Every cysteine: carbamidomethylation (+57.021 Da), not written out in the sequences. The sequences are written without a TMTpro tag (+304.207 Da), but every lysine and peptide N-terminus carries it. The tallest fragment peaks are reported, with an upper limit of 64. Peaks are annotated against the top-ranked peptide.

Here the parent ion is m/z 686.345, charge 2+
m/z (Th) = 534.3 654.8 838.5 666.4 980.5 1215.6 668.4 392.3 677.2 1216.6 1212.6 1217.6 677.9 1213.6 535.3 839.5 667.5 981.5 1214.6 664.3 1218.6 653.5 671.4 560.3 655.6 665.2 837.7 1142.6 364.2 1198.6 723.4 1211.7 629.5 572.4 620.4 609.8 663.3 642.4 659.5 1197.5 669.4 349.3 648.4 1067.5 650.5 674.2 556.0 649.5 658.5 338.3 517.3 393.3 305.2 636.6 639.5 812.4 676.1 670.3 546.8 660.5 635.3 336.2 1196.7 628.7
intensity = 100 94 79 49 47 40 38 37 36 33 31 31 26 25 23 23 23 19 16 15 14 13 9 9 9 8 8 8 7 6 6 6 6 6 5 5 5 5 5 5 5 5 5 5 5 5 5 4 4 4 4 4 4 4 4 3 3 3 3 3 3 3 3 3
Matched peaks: 534.3 y5 | 812.4 y7 | 980.5 y9 | 392.3 b1 | 560.3 b3 | 723.4 b4 | 838.5 b5 | 1197.5 b9 | 517.3 y5-NH3 | 364.2 a1 | 677.2 p-H2O++ | 393.3 b1 13C | 535.3 y5 13C | 839.5 b5 13C | 981.5 y9 13C
Candidates, best first:
  SPAYDGNTSR - 95%
Modified residues: only the fixed ones | Formula: C51[13C]7H91N15[15N]2O21 | Cleavages seen: 5 of 9 | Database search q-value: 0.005 | Observed mass: 1370.675 Da | Order taken from the database: P2-A3, G6-S9

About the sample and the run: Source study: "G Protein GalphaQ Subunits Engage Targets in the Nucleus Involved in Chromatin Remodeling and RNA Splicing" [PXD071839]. This one is from Homo sapiens. Experimental condition: strain: HEK293A; material: cells; extract: streptavidin pulldown of biotinylated proteins; multiplexed conditions: Galphaq(Q209L)-TurboID, Galphaq(wild type)-TurboID, TurboID-CaaX control. The protein sample was treated with trypsin for digestion. Acquired on Orbitrap Fusion with CID. Low-resolution MS/MS; allow 0.5 m/z on fragment masses.